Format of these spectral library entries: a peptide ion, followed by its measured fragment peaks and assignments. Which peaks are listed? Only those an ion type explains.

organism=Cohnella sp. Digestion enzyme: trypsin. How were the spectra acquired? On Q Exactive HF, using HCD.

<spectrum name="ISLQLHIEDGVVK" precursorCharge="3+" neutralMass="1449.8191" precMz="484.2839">
<masses>101.071 102.055 110.072 129.103 130.087 147.113 173.129 183.114 201.124 242.150 246.182 251.149 329.181 402.272 448.747 505.285 560.313 569.317 625.863 646.342 660.367 660.865 669.375 759.425 896.484 1009.572</masses>
<heights>17 12 19 36 19 44 48 7 32 17 23 7 23 16 16 21 17 9 28 16 7 9 100 28 31 22</heights>
<ion>"imm. Q" "imm. E" "imm. H" "y1-18" "y1-17" "y1" "y3(2+)" "b2-18" "b2" "internal-LQ" "y2" "internal-LH" "internal-SLQ" "y4" "y8(2+)" "y9(2+)" "y10-18(2+)" "y10(2+)" "y11(2+)" "y6" "y12-18(2+)" "y12-17(2+)" "y12(2+)" "y7" "y8" "y9"</ion>
</spectrum>
Confidence: 99%

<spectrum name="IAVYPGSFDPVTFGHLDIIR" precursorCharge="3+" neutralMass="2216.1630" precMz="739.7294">
<masses>110.072 120.081 136.076 143.119 155.082 157.134 171.113 175.120 185.129 233.128 242.114 261.124 284.197 401.290 504.209 516.319 536.304 634.358 645.330 691.873 808.912 823.474 837.426 885.963 967.492 970.553 1071.587 1267.712</masses>
<heights>6 100 33 7 9 20 6 13 94 19 8 14 79 9 69 6 6 30 14 8 7 17 14 90 16 14 15 49</heights>
<ion>"imm. H" "imm. F" "imm. Y" "internal-AV-28" "internal-PG" "a2" "internal-AV" "y1" "b2" "internal-YP-28" "internal-PGS" "internal-YP" "b3" "y3" "internal-PGSFD" "y4" "y9(2+)" "y11(2+)" "y17(3+)" "y12(2+)" "y14(2+)" "y7" "y15(2+)" "y16(2+)" "y17(2+)" "y8" "y9" "y11"</ion>
</spectrum>
Confidence: 99%